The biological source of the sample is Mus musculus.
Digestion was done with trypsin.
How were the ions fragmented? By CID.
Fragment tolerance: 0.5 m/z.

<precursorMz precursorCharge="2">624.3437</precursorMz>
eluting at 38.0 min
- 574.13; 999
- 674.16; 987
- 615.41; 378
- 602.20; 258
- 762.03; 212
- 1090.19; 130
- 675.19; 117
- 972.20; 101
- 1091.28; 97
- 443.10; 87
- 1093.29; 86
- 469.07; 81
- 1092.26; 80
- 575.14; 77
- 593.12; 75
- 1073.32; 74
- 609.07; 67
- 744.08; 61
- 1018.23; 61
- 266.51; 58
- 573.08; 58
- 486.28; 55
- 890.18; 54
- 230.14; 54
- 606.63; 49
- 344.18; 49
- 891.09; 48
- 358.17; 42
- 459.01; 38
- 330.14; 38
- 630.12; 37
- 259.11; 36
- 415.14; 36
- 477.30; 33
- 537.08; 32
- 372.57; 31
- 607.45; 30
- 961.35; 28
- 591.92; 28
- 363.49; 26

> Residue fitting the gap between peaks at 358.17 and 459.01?
The match is threonine (T): gap 100.84, residue mass 101.05.

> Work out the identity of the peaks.
y5: 573.08
y6 +T: 674.16
y8 +TD: 890.18
y9 +A: 961.35
b2 +[+229.1629]-GA: 358.17
b3 +T: 459.01
b4 +D: 574.13
b6 +TS: 762.03
b8 +PL: 972.20
b9 +T: 1073.32
y4-NH3: 469.07
b6-H2O: 744.08
a2: 330.14
p-H2O²⁺: 615.41
b4 isotope: 575.14

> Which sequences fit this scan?
[+229.1629]-GATDTSPLTR
Probability correct: 99%
Other possibilities: n/a

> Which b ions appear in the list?
b2, b3, b4, b6, b8 and b9.

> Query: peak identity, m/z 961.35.
The ion observed at m/z 961.35 is y9. It represents the last 9 residues (ATDTSPLTR), charge 1+.

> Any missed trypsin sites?
Zero missed sites.